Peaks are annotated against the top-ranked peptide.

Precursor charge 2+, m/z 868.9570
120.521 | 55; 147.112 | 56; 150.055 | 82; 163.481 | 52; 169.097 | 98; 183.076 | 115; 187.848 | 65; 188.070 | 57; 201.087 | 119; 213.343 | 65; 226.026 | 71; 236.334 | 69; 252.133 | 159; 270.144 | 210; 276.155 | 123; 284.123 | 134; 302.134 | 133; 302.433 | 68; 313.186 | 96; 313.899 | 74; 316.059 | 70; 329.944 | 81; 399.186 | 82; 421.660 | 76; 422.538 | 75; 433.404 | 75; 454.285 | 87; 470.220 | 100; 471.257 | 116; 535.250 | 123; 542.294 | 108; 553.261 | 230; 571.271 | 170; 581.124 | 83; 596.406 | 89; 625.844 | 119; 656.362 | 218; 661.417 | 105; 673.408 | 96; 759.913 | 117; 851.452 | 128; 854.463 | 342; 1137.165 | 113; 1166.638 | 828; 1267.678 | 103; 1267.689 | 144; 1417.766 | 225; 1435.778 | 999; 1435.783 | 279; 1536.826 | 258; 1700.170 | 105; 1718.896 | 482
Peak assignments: 147.112 y1+ +K | 276.155 y2+ +E | 656.362 y6+ | 854.463 y8+ +PT | 1166.638 y11+ +PSK | 1267.689 y12+ +T | 1435.778 y14+ +PA | 1536.826 y15+ +T | 201.087 b2+ +EA | 302.134 b3+ +T | 399.186 b4+ +P | 470.220 b5+ +A | 571.271 b6+ +T | 1417.766 y14-H2O+ | 759.913 y15-H2O++ | 183.076 b2-H2O+ | 284.123 b3-H2O+ | 553.261 b6-H2O+ | 169.097 internal-PA | 252.133 internal-ATP-H2O | 270.144 internal-ATP | 313.186 internal-PSK
Leading candidate: EATPATPSKPTPSPVEK
Reliability: 99%
Mods: none | Chemical formula: C76H125N19O27 | Monoisotopic mass: 1735.8992 Da | Precursor mass error: +0.1 ppm | Explained intensity: 61% | Bonds covered: 9 of 16 | Protein: Iron-regulated surface determinant protein B (isdB, Q99UX5) | Protein's organism: Staphylococcus aureus | Precursor neutral mass: 1735.899 Da

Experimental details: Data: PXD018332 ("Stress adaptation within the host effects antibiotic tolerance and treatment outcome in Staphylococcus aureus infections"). In terms of species, the sample is from Staphylococcus aureus. Sample details: extract: insoluble protein fraction, trypsin digest. Enzyme: trypsin. Instrument = Q Exactive.